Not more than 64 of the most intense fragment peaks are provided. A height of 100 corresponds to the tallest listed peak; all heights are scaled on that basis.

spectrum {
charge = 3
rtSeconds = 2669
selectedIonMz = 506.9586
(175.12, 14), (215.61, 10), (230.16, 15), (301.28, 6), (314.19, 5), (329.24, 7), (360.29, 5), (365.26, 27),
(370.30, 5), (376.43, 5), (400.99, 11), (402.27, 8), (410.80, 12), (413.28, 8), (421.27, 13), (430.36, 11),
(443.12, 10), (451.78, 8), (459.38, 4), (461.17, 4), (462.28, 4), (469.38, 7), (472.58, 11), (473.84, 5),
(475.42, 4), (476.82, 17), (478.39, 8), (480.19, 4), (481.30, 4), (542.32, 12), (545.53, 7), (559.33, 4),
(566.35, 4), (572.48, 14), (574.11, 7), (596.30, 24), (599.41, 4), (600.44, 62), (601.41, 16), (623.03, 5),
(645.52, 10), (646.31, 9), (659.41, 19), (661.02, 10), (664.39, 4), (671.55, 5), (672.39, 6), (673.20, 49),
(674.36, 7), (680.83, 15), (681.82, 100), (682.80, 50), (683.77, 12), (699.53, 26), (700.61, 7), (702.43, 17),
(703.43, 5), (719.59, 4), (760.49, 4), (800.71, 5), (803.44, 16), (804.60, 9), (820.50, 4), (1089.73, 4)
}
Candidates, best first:
1. [TMT6plex]-VTGLVTC[Carbamidomethyl]EVRR	high
Chemical formula: C61[13C]4H116N19[15N]O19S | Precursor mass error: -0.7 ppm | Share of listed intensity explained: 44% | Backbone bonds with an ion: 6 of 10 | Measured neutral mass: 1517.854 Da
Ions assigned:
ion	m/z
y1	175.12
y3(2+) or b2(2+)	215.61
a1	301.28
b1	329.24
y5(2+)	360.29
b6(2+)	400.99
y6(2+)	410.80
y3 or b2	430.36
a3	459.38
b3-H2O	469.38
y4-NH3	542.32
y4	559.33
a4	572.48
y10(2+)	596.30
b4	600.44
b4 13C	601.41
b10(2+)	673.20
b5	699.53
b5 13C	700.61
y5-NH3	702.43
y5-NH3 13C	703.43
b6	800.71
y6-NH3	803.44
y6-NH3 13C	804.60
y6	820.50

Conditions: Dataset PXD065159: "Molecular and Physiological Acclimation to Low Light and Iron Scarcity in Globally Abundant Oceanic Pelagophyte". Organism of origin: Pelagomonas calceolata. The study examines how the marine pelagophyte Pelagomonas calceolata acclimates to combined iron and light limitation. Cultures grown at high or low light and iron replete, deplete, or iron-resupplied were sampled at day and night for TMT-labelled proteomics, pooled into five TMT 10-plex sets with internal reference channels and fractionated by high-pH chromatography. Sample conditions: strain: CCMP1756; material: cells; medium: Aquil synthetic seawater; mixed conditions: iron replete, deplete and resupply at high and low light, day and night, plus pooled reference; fraction: 4. Digestion: trypsin. Recorded with CID fragmentation (instrument: LTQ Orbitrap Velos). Low-resolution MS/MS; allow 0.5 m/z on fragment masses.